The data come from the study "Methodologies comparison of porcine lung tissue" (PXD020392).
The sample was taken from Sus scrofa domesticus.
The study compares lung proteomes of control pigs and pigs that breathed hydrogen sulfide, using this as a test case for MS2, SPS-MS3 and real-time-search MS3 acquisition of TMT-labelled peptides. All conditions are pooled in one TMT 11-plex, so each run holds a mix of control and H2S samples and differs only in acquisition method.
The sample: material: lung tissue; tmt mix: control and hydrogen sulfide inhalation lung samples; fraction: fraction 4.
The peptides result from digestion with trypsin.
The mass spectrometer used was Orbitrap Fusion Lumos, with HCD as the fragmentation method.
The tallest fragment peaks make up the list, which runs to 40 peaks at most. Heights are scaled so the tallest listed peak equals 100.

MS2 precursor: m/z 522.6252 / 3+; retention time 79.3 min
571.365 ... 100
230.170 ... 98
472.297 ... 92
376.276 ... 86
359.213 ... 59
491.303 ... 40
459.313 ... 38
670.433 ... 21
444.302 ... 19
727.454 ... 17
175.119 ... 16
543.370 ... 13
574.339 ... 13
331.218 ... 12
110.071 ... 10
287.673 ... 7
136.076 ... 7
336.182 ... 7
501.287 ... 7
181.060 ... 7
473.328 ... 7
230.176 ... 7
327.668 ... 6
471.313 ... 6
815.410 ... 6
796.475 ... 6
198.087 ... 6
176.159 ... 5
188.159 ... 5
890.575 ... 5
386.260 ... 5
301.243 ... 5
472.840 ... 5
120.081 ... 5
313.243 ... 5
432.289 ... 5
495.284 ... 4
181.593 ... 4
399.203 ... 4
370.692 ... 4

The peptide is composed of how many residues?
10 residues.

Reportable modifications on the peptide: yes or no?
Yes, it has a TMT 6/10/11-plex tag on the N-terminus, oxidation on M8 and a TMT 6/10/11-plex tag on K10.

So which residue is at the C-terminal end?
The residue is lysine (K).

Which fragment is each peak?
* 376.276 = y1
* 491.303 = y2
* 359.213 = b1
* 472.297 = b2
* 571.365 = b3
* 670.433 = b4
* 727.454 = b5
* 574.339 = y3-CH4SO
* 796.475 = b6-H2O
* 331.218 = a1
* 444.302 = a2
* 543.370 = a3
* 230.170 = cleaved tag

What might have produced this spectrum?
(tmt)-EIVVGSNM(ox)DK(tmt) [99%]

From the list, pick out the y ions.
y1 and y2.

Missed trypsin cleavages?
No, none.

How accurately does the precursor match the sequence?
Against the calculated m/z of 522.6252, the error is +0.1 ppm.